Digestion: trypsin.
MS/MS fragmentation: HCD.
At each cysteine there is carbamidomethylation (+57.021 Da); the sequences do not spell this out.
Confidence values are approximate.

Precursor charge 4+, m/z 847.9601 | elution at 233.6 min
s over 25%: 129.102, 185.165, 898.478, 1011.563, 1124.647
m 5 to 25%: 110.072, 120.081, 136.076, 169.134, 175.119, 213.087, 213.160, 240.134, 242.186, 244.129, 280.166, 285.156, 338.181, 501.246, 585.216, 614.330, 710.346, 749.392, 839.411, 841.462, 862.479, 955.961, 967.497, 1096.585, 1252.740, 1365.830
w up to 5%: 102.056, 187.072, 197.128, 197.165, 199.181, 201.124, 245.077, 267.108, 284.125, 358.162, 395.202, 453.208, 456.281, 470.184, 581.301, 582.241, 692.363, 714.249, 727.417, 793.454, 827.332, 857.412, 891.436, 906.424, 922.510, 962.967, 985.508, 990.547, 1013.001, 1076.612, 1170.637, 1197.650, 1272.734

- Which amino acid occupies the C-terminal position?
  Residue: arginine (R).

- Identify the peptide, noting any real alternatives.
  VLKDSLHEKFPDAGEDELLKIIGNLLYYR
Probability: 0.99
Runners-up: none in contention

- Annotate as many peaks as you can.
  immonium E at 102.06 | immonium H at 110.07 | immonium F at 120.08 | immonium Y at 136.08 | y(1) at 175.12 | a(2) at 185.17 | DA internal at 187.07 | SL internal at 201.12 | PD internal at 213.09 | b(2) at 213.16 | LK internal at 242.19 | KD internal at 244.13 | ED internal at 245.08 | HE internal at 267.11 | PDA internal at 284.13 | IGN internal at 285.16 | y(2) at 338.18 | DEL internal at 358.16 | HEK internal at 395.20 | DSLH internal at 453.21 | b(4) at 456.28 | y(3) at 501.25 | PDAGED internal at 585.22 | y(4) at 614.33 | y(5) at 727.42 | b(7) at 793.45 | y(6) at 841.46 | b(16)²⁺ at 891.44 | y(7) at 898.48 | b(8) at 922.51 | b(17)²⁺ at 955.96 | y(17)²⁺ at 990.55 | y(8) at 1011.56 | y(19)²⁺ at 1096.59 | y(9) at 1124.65 | b(10) at 1197.65 | y(10) at 1252.74 | y(11) at 1365.83

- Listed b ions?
  b2, b4, b7, b8, b10, b16 and b17.

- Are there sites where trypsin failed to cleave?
  The peptide has 3, after K3, K9 and K20.